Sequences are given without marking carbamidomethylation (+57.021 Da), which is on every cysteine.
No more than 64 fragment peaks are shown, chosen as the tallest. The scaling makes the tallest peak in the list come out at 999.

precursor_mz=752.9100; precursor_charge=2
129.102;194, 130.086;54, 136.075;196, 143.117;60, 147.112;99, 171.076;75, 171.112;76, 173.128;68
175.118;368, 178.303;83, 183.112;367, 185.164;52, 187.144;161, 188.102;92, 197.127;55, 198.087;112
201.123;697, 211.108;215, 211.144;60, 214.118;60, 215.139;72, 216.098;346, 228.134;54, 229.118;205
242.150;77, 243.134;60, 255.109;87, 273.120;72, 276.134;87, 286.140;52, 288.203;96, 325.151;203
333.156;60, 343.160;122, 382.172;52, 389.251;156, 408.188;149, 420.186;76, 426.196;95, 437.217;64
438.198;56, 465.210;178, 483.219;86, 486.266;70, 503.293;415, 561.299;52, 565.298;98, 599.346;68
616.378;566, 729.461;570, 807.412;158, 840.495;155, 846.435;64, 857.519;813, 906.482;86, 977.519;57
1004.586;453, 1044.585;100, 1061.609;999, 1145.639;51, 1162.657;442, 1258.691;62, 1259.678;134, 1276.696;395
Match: EVNTGFQLLNTIR - high
Mods: none
Elemental formula: C66H109N19O21
Calculated monoisotopic mass: 1503.8045 Da
Explained intensity: 78%
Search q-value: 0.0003
Marked peaks: 175.118 [y1+], 187.144 [internal TI-CO], 188.102 [internal NT-CO], 197.127 [internal TI-H2O], 198.087 [internal NT-H2O], 201.123 [a2+], 211.108 [b2-H2O+], 214.118 [internal VN], 215.139 [internal TI], 216.098 [internal NT], 228.134 [internal LN], 229.118 [b2+], 242.150 [internal QL], 255.109 [internal NTG-H2O], 273.120 [internal NTG], 276.134 [internal FQ], 288.203 [y2+], 325.151 [b3-H2O+], 333.156 [internal GFQ], 343.160 [b3+], 389.251 [y3+], 420.186 [internal NTGF], 426.196 [b4-H2O+], 483.219 [b5-H2O+], 486.266 [y4-NH3+], 503.293 [y4+], 599.346 [y5-NH3+], 616.378 [y5+], 729.461 [y6+], 840.495 [y7-NH3+], 857.519 [y7+], 1004.586 [y8+], 1044.585 [y9-NH3+], 1061.609 [y9+], 1145.639 [y10-NH3+], 1162.657 [y10+], 1258.691 [y11-H2O+], 1259.678 [y11-NH3+], 1276.696 [y11+]

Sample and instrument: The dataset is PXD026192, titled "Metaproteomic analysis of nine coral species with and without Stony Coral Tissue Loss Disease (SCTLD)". Experimental condition: organism: Dichocoenia stokesii; material: coral nubbin (tissue with skeleton). Proteins were cut into peptides with trypsin. MS instrument: Orbitrap Fusion Lumos.